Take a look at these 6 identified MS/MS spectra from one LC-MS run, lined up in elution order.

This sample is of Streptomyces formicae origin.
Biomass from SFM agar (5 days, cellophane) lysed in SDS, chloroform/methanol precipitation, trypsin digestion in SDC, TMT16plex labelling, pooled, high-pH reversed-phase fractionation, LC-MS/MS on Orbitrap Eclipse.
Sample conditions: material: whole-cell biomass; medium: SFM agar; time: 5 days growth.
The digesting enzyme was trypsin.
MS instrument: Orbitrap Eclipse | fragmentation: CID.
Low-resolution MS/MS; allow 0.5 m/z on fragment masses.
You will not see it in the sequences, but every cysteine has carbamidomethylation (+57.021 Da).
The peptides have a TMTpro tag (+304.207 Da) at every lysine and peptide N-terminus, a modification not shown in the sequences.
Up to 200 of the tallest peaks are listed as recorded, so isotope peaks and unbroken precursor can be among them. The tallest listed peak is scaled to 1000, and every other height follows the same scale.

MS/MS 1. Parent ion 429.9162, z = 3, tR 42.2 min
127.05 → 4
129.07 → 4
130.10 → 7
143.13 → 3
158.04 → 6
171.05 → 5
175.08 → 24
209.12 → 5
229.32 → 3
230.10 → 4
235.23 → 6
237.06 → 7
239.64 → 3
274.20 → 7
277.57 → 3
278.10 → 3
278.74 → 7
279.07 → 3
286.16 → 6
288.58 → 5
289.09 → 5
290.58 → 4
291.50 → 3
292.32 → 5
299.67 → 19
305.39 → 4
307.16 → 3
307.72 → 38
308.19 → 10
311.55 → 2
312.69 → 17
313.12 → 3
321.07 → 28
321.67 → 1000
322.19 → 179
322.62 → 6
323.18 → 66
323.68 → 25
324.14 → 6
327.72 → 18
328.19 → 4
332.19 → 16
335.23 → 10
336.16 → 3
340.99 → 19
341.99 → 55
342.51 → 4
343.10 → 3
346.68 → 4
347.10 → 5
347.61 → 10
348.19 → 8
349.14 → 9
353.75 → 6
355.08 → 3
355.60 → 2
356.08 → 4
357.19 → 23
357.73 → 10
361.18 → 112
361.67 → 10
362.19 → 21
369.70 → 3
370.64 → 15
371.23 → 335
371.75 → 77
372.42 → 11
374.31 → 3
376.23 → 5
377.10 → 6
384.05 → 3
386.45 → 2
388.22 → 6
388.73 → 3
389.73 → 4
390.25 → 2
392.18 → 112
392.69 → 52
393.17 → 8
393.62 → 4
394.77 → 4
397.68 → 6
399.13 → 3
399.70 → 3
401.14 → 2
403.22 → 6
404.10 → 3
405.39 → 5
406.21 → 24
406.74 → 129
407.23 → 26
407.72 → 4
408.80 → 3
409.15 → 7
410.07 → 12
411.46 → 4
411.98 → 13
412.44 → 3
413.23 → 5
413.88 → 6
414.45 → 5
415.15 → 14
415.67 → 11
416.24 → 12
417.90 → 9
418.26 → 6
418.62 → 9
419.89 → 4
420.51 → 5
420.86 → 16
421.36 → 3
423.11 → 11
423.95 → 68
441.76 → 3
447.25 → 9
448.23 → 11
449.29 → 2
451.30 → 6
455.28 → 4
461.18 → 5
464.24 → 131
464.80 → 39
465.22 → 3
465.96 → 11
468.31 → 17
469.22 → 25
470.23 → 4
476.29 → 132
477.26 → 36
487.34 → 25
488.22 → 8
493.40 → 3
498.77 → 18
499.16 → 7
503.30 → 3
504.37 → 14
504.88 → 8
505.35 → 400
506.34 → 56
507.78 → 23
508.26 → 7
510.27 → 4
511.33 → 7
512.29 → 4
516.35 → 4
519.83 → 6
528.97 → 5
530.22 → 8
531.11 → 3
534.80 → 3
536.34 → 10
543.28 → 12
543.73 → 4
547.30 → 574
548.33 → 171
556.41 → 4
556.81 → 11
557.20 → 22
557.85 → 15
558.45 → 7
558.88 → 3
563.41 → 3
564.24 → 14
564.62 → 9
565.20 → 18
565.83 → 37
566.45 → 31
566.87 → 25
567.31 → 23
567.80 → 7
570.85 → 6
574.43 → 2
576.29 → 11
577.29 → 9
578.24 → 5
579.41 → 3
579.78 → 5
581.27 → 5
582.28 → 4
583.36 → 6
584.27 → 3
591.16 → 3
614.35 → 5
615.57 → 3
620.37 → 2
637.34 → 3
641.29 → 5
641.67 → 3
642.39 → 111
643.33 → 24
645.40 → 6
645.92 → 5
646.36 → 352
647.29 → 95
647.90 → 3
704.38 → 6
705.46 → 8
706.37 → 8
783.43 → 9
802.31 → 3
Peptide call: TVHVADSVR, confident, 99%
Annotated peaks:
175.08,y1
321.67,b3++
323.68,y6++
361.18,y3
371.23,b4++
392.18,y7++
406.21,b1
406.74,b5++
464.24,b6++
476.29,y4
487.34,b2-H2O
488.22,b2-H2O isotope
505.35,b2
506.34,b2 isotope
507.78,b7++
547.30,y5
548.33,y5 isotope
642.39,b3
643.33,b3 isotope
646.36,y6
647.29,y6 isotope

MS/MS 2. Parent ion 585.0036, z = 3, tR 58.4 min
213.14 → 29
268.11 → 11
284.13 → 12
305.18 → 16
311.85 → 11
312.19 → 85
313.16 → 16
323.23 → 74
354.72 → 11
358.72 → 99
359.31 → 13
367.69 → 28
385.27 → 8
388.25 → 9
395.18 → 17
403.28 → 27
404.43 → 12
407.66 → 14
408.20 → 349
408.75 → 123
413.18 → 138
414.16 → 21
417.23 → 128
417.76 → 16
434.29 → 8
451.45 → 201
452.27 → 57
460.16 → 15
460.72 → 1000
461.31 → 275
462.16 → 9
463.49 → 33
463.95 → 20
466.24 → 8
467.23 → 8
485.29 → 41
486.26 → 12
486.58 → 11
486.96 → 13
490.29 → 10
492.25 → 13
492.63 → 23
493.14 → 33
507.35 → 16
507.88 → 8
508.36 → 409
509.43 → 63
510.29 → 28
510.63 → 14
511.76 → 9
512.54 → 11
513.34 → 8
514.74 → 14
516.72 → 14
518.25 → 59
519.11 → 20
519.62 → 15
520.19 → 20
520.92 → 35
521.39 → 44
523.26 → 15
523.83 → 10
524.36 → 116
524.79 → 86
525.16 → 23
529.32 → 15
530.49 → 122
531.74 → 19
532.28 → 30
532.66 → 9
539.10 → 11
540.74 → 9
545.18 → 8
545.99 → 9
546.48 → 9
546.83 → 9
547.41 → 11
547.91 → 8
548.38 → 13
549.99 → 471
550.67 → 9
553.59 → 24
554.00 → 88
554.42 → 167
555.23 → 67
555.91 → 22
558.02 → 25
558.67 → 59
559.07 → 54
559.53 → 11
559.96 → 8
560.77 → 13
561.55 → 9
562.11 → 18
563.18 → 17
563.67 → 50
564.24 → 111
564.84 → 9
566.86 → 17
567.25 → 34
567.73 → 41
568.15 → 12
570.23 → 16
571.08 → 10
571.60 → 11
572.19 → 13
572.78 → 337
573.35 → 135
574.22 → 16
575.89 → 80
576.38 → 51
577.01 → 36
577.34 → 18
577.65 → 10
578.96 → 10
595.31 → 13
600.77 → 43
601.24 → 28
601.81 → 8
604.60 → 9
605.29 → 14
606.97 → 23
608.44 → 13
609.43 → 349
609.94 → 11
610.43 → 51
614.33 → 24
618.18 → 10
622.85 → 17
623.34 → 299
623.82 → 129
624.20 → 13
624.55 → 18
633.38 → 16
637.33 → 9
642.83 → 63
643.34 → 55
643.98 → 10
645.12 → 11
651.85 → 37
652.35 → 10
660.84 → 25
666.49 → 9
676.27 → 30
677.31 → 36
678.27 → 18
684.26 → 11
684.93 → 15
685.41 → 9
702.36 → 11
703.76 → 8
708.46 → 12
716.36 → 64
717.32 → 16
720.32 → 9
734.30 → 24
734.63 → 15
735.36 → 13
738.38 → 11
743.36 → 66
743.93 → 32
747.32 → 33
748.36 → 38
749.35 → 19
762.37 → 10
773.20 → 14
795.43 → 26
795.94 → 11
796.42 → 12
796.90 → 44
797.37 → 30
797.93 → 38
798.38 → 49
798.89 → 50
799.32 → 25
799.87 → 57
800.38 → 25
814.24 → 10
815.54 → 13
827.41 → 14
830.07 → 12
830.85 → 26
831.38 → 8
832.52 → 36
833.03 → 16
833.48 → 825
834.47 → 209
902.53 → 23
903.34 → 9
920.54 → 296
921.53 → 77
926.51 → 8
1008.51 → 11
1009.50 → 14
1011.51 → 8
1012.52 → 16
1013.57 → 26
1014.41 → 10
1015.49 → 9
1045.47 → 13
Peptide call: EQATVPDVTGK, confident, 99%
Annotated peaks:
408.20,b5-H2O++
417.23,b5++
451.45,y1
452.27,y1 isotope
460.72,y6++
508.36,y2
509.43,y2 isotope
572.78,b8++
609.43,y3
623.34,b9++
833.48,b5
834.47,b5 isotope
920.54,y6
921.53,y6 isotope

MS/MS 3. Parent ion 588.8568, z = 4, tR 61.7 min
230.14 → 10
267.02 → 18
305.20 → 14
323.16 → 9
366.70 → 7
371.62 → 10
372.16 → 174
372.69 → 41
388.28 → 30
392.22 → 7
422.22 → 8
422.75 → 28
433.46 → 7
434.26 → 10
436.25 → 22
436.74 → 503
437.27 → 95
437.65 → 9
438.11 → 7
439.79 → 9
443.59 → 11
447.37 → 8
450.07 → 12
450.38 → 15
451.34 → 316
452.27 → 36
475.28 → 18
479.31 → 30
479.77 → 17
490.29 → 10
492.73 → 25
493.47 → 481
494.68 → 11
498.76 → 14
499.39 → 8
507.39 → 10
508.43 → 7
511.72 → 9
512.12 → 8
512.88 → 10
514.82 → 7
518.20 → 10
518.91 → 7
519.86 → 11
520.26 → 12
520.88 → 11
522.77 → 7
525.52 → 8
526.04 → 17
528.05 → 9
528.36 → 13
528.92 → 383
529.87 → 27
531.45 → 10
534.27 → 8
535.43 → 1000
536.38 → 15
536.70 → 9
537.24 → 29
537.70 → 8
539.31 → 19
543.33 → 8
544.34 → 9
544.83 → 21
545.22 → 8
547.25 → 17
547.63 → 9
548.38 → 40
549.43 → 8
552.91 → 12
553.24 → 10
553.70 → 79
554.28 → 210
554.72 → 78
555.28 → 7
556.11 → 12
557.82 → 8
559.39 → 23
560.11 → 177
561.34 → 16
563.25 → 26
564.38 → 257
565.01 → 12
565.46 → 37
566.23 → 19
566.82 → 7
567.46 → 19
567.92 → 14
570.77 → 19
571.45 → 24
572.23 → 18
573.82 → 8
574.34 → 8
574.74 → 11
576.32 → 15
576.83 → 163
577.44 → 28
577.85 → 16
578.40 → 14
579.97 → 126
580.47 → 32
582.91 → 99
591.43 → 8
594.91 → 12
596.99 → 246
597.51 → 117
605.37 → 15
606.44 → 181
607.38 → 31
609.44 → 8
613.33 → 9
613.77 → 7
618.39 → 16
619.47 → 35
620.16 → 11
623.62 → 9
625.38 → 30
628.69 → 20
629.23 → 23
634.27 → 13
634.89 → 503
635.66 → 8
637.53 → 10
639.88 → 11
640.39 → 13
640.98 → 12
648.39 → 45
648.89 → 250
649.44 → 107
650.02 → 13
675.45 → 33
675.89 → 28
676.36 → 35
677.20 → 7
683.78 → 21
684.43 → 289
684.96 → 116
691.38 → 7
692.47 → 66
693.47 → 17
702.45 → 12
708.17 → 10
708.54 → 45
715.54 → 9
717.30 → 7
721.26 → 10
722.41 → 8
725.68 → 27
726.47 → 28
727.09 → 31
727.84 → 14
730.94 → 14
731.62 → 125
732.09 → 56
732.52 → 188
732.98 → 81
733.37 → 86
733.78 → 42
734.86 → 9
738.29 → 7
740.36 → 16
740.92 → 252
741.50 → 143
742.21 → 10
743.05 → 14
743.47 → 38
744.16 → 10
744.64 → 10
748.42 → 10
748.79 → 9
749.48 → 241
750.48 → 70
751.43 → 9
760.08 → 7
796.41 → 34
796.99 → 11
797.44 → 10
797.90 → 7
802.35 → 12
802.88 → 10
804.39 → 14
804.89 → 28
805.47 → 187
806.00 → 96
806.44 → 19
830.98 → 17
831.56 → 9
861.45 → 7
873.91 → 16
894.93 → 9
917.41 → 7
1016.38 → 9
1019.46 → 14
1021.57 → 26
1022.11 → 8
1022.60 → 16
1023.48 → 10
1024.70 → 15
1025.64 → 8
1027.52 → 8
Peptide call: STIHELADKGQLK, confident, 99%
Annotated peaks:
372.16,b4++
436.74,b5++
451.34,y1
452.27,y1 isotope
493.47,b6++
528.92,b7++
535.43,b9+++
564.38,y2
606.44,b3
607.38,b3 isotope
634.89,b12+++
648.89,y6++
684.43,y7++
692.47,y3
693.47,y3 isotope
740.92,y8++
743.47,b4
749.48,y4
750.48,y4 isotope
805.47,y9++

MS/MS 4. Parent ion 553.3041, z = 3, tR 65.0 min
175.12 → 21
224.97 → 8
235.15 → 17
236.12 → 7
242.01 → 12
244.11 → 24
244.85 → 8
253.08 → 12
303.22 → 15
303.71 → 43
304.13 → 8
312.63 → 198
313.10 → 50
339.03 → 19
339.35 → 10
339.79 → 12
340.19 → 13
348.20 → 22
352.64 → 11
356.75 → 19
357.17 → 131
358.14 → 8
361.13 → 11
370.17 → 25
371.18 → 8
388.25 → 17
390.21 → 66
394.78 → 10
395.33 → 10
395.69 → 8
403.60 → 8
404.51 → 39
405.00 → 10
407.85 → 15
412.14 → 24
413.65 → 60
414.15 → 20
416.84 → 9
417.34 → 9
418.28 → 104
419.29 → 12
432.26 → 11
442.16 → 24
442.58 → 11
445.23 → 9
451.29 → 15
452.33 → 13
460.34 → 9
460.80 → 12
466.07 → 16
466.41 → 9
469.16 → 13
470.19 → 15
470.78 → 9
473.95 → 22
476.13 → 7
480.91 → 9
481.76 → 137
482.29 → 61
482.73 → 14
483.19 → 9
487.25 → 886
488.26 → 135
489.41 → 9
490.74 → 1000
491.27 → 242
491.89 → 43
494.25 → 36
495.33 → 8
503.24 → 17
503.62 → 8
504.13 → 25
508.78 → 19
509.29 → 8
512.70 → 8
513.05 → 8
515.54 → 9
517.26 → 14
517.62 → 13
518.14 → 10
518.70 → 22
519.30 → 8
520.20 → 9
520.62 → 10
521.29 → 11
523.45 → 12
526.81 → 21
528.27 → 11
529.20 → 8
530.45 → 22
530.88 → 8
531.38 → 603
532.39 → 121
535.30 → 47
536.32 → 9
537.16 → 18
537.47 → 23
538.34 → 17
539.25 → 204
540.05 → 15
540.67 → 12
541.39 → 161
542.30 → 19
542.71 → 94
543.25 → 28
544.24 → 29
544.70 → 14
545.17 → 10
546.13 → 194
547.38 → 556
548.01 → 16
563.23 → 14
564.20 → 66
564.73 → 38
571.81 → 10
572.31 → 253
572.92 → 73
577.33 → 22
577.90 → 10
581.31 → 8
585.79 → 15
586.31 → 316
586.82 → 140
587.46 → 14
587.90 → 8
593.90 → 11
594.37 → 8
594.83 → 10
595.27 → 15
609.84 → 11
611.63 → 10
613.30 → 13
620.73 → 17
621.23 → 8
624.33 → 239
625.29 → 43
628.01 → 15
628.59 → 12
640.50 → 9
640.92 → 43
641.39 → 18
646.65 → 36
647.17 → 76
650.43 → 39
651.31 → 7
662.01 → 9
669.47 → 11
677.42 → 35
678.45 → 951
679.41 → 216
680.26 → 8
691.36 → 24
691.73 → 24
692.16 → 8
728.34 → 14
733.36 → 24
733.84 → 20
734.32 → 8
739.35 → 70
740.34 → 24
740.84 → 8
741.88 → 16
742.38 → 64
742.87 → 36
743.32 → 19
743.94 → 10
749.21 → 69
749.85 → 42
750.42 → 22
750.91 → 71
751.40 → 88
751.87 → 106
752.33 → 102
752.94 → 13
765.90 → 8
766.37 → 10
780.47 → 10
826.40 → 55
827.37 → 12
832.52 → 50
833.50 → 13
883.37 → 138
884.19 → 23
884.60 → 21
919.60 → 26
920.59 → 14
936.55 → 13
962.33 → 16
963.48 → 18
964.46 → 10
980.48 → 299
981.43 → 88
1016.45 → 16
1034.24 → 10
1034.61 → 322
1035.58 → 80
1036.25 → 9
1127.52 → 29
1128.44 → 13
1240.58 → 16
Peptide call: LIFPGSDHPSQR, confident, 99%
Annotated peaks:
175.12,y1
244.11,y4++
312.63,y5++
370.17,y6++
390.21,y3
413.65,y7++
418.28,b1
419.29,b1 isotope
442.16,y8++
481.76,y9-H2O++
487.25,y4
488.26,y4 isotope
490.74,y9++
531.38,b2
532.39,b2 isotope
547.38,p-H2O+++
564.20,y10++
586.31,b8++
624.33,y5
625.29,y5 isotope
650.43,a3
678.45,b3 or b10++
739.35,y6
740.34,y6 isotope
742.38,b11++
826.40,y7
827.37,y7 isotope
832.52,b5
833.50,b5 isotope
883.37,y8
884.19,y8 isotope
919.60,b6
920.59,b6 isotope
980.48,y9
981.43,y9 isotope
1034.61,b7
1035.58,b7 isotope
1127.52,y10
1128.44,y10 isotope

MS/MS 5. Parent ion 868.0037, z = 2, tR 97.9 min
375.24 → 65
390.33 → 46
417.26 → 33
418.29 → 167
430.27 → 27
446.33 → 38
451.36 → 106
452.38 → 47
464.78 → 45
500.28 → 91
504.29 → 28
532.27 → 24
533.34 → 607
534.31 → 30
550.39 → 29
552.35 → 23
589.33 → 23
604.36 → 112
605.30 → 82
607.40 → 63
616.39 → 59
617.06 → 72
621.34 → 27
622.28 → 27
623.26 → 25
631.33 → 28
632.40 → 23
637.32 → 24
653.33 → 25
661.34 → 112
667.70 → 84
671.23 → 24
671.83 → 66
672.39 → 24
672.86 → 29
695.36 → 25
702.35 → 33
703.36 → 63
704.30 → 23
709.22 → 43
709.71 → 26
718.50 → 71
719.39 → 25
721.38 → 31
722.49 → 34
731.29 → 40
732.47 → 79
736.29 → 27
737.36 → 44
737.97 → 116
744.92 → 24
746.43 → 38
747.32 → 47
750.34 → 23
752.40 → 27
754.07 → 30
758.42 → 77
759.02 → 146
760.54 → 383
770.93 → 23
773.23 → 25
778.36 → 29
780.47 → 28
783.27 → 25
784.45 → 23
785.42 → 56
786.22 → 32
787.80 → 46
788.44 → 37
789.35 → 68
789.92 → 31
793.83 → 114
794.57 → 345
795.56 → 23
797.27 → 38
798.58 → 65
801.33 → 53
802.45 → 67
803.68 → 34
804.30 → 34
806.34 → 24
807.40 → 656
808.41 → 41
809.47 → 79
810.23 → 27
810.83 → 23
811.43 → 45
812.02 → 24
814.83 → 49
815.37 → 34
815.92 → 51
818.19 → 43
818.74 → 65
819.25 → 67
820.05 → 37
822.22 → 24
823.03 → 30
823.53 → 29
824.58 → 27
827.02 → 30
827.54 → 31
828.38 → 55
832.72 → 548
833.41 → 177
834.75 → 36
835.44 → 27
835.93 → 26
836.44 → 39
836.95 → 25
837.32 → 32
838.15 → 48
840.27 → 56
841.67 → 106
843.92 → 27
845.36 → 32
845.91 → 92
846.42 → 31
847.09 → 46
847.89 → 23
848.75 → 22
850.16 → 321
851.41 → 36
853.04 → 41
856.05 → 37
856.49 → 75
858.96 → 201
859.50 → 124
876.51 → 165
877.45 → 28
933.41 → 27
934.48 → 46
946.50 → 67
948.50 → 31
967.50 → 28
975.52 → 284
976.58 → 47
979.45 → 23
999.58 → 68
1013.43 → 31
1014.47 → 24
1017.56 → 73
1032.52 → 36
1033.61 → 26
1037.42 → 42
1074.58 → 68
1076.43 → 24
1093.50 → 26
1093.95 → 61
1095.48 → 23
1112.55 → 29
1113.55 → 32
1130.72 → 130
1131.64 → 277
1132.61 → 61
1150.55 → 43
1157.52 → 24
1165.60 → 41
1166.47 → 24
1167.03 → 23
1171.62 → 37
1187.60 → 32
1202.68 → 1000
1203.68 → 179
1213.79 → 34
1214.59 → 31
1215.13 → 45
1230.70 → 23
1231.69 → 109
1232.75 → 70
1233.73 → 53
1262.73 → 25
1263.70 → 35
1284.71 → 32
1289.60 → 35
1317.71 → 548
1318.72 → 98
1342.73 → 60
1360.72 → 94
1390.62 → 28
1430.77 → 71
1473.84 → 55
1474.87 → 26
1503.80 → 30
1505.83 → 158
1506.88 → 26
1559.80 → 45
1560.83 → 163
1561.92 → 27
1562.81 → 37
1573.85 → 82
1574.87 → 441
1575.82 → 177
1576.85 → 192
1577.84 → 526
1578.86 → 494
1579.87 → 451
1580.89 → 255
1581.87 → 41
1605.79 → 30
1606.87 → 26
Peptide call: LDAGVVSALTELSR, confident, 99%
Annotated peaks:
375.24,y3
390.33,a1
418.29,b1
504.29,y4
533.34,b2
534.31,b2 isotope
604.36,b3
605.30,y5
661.34,b4
718.50,y6
719.39,y6 isotope
732.47,a5
760.54,b5
858.96,p-H2O++
876.51,y8
877.45,y8 isotope
946.50,b7
975.52,y9
976.58,y9 isotope
999.58,b8-H2O
1017.56,b8
1074.58,y10
1130.72,b9
1131.64,y11
1132.61,y11 isotope
1202.68,y12
1203.68,y12 isotope
1231.69,b10
1232.75,b10 isotope
1317.71,y13
1318.72,y13 isotope
1342.73,b11-H2O
1360.72,b11
1473.84,b12
1474.87,b12 isotope
1560.83,b13
1561.92,b13 isotope

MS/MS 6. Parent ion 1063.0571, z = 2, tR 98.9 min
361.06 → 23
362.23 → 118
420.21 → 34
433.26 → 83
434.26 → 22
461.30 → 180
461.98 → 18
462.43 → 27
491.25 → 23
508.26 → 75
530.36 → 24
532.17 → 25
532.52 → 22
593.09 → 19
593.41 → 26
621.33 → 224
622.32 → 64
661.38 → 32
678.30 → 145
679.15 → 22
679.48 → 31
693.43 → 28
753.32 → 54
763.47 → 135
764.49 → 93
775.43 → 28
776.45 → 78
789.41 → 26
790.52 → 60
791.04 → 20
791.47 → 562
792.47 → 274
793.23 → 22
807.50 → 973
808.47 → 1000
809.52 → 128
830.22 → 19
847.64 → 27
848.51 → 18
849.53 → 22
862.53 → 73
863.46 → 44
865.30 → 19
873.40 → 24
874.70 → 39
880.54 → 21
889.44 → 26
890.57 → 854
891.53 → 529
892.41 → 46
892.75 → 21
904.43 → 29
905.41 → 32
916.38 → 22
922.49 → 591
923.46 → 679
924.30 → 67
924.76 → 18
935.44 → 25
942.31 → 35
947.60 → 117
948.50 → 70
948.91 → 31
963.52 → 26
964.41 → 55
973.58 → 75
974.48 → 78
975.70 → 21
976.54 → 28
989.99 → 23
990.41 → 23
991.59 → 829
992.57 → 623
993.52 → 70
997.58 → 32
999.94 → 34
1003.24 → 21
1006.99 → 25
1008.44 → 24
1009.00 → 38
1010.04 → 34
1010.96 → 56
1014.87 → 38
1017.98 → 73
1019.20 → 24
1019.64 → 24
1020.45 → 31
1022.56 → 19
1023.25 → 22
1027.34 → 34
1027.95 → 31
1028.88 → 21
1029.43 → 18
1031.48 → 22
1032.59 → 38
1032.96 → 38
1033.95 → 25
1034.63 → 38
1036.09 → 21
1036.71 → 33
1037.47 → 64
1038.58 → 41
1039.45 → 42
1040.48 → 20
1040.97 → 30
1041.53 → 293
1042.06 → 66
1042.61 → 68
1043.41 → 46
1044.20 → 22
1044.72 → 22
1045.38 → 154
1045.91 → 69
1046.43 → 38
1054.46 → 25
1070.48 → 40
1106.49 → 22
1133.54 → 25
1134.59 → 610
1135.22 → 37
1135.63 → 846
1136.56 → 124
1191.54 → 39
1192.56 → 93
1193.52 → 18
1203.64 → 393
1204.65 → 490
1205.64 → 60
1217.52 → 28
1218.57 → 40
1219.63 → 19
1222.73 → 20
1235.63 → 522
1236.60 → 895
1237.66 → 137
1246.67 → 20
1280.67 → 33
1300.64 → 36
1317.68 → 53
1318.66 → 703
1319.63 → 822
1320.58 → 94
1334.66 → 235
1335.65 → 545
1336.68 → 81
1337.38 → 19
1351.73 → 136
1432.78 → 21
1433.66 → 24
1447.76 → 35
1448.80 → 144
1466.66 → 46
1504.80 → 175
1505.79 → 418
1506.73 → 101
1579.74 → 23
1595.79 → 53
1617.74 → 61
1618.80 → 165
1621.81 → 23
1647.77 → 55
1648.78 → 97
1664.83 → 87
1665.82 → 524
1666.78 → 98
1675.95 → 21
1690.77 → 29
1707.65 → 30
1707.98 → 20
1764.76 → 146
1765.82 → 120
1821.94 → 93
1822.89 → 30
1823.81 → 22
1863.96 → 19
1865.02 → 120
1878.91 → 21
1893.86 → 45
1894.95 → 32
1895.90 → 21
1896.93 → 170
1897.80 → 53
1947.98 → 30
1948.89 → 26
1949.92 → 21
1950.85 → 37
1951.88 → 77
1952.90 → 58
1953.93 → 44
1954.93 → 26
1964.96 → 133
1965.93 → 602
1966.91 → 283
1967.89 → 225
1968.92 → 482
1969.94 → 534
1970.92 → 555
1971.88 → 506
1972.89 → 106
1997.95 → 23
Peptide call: GVCGLVTPDDWLFVSR, confident, 99%
Annotated peaks:
362.23,b1
433.26,a2
461.30,b2
491.25,y4-NH3
508.26,y4
593.41,a3
621.33,b3 or y5
678.30,b4
679.15,b4 isotope
763.47,a5
791.47,b5
792.47,b5 isotope
807.50,y6
862.53,a6
890.57,b6
891.53,b6 isotope
922.49,y7
963.52,a7
973.58,b7-H2O
991.59,b7
992.57,b7 isotope
1037.47,y8
1038.58,y8 isotope
1134.59,y9
1203.64,b9
1218.57,y10-NH3
1219.63,y10-NH3 isotope
1235.63,y10
1300.64,b10-H2O
1317.68,y11-NH3
1318.66,b10
1334.66,y11
1447.76,y12
1504.80,y13 or b11
1647.77,y14-NH3
1664.83,y14
1863.96,b14